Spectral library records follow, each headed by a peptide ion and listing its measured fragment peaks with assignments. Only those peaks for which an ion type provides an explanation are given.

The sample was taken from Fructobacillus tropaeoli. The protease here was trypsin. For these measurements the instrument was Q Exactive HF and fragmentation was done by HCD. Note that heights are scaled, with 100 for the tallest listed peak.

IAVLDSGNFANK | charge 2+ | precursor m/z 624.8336
72.081[65] [imm(V)],
84.081[9] [imm(K-NH3)],
86.097[100] [imm(L/I)],
120.081[9] [imm(F)],
129.102[14] [y1-H2O],
130.086[7] [y1-NH3],
143.118[5] [AV-CO internal],
147.113[9] [y1],
157.134[25] [a2],
171.113[6] [AV internal],
185.128[59] [b2],
185.165[13] [VL-CO internal],
191.118[6] [FA-CO internal],
201.124[4] [LD-CO internal],
203.068[2] [DS internal],
213.159[6] [VL internal],
219.112[4] [FA internal],
229.118[2] [LD internal],
261.156[6] [y2],
284.196[20] [b3],
328.188[2] [VLD internal],
332.193[5] [y3],
479.263[4] [y4],
737.355[4] [y7],
852.382[4] [y8]
Posterior probability: 99%

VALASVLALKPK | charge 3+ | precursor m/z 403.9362
70.066[27] [imm(P)],
72.081[100] [imm(V)],
74.060[3] [y1 2+],
84.081[16] [imm(K-NH3)],
86.097[87] [imm(L/I)],
129.102[31] [y1-H2O],
130.086[6] [y1-NH3],
143.118[18] [a2],
147.113[16] [y1],
157.134[20] [AL-CO internal],
159.113[4] [SV-CO internal],
169.098[3] [SV-H2O internal],
171.113[10] [b2],
185.128[16] [AL internal],
187.106[2] [SV internal],
226.154[4] [y2-H2O],
240.134[5] [ASV-H2O internal],
242.186[5] [LK internal],
244.166[14] [y2],
258.146[2] [ASV internal],
284.195[4] [b3],
371.228[4] [LASV internal],
372.260[4] [y3],
424.254[2] [b5-H2O],
485.346[3] [y4],
556.382[9] [y5],
669.464[6] [y6]
Posterior probability: 98%